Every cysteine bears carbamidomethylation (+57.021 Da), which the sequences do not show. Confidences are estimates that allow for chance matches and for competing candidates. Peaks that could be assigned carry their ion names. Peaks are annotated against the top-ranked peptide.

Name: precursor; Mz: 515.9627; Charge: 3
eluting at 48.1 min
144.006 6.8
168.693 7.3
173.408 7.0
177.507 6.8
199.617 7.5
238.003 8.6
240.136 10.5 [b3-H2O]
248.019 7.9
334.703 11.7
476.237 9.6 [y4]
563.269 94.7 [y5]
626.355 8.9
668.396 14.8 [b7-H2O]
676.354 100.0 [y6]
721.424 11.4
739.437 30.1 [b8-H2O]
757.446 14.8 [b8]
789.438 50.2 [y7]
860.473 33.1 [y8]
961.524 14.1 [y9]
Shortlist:
  LGSLTLTALLSEAEK: fairly high, 90%
Modified residues: none
Elemental formula: C68H120N16O24
Bonds covered: 6 of 14
Observed mass: 1544.866 Da
Residues the ladder does not order: L1-L6, E12-K15

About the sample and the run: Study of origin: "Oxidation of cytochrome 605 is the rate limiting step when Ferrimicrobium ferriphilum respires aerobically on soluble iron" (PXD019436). Source species: Ferrimicrobium acidiphilum DSM 19497. Recorded for this sample: strain: DSM 19497; material: cells. The digesting enzyme was trypsin. Data were collected with HCD fragmentation on Orbitrap Fusion.